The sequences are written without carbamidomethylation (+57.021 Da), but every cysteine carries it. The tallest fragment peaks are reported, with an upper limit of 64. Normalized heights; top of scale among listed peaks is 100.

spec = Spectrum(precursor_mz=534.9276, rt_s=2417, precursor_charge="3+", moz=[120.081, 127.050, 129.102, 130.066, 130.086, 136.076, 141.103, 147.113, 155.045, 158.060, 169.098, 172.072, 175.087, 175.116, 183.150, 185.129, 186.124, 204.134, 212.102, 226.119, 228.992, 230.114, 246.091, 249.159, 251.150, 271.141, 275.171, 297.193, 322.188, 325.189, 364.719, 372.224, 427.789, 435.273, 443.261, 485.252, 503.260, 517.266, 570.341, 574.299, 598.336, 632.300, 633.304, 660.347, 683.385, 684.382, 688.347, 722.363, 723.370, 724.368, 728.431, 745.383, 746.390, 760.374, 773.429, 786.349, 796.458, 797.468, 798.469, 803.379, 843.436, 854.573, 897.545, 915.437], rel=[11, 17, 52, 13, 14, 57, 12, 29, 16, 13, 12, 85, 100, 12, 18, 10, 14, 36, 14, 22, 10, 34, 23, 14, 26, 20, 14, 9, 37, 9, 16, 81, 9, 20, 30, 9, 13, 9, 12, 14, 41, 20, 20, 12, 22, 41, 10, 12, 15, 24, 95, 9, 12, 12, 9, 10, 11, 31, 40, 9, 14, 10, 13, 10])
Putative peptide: LHALYW(ox)DNMAPAGK
Probability correct: 0.90
Modified residues: oxidation on W6
Matched intensity: 39%
Bond coverage: 12 of 13
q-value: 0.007
Order not shown by the fragments: L1-H2
Peak identities: 147.113 is y1, 204.134 is y2, 275.171 is y3, 372.224 is y4, 443.261 is y5, 574.299 is y6, 688.347 is y7, 803.379 is y8, 251.150 is b2, 322.188 is b3, 435.273 is b4, 598.336 is b5, 915.437 is b7, 129.102 is y1-H2O, 130.086 is y1-NH3, 186.124 is y2-H2O, 786.349 is y8-NH3, 632.300 is y11-H2O 2+, 570.341 is a5, 226.119 is internal-PAG, 485.252 is internal-HALY, 136.076 is imm. Y

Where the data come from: Recorded for this sample: organism: Metallosphaera javensis and Candidatus Micrarchaeota ARM-1; material: whole cells; treatment: co-culture with symbiont ARM-1. Peptides were generated by digestion with trypsin. Fragmentation by HCD; spectra measured on Orbitrap Exploris 480.